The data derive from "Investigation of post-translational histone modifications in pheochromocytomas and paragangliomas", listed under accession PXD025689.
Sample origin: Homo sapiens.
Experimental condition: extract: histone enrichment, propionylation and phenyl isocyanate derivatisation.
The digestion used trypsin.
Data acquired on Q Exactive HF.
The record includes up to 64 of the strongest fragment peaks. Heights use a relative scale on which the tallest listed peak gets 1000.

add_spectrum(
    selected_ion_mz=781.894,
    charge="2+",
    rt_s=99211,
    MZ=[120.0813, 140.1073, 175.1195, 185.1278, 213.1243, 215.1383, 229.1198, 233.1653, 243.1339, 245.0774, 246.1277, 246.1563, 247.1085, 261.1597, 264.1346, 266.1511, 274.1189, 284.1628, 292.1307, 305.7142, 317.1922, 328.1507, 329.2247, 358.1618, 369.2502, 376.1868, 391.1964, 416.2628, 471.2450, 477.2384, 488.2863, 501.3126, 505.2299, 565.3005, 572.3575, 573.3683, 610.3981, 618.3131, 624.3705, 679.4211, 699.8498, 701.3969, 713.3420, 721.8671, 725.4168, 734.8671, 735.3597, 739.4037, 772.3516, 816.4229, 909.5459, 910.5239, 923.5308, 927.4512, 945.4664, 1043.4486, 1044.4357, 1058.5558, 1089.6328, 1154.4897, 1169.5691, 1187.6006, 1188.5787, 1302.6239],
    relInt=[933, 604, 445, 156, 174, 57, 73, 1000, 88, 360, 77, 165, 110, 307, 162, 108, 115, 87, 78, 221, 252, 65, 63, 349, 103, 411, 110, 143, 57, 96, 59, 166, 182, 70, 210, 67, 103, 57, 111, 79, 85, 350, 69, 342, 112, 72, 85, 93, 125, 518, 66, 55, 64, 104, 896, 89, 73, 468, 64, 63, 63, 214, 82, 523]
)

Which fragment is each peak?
{"120.0813": "immonium F", "175.1195": "y1", "215.1383": "int EL-28", "229.1198": "int LD", "233.1653": "a2", "243.1339": "int EL", "245.0774": "int DE", "246.1563": "y2", "261.1597": "b2", "317.1922": "y3", "358.1618": "int LDE", "376.1868": "b3", "471.2450": "int LDEL", "477.2384": "a4", "501.3126": "y4", "505.2299": "b4", "572.3575": "y5", "618.3131": "b5", "699.8498": "y12-17^2+", "701.3969": "y6", "816.4229": "y7", "927.4512": "y8-18", "945.4664": "y8", "1058.5558": "y9", "1169.5691": "y10-18", "1187.6006": "y10", "1302.6239": "y11"}

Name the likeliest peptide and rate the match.
1. FLDELEDEAK[+56.0262]AAR (confidence 90%)

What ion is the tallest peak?
m/z 233.1653 represents a2, namely the first 2 residues (FL), charge 1+, minus CO.

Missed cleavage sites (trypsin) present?
Count: 0.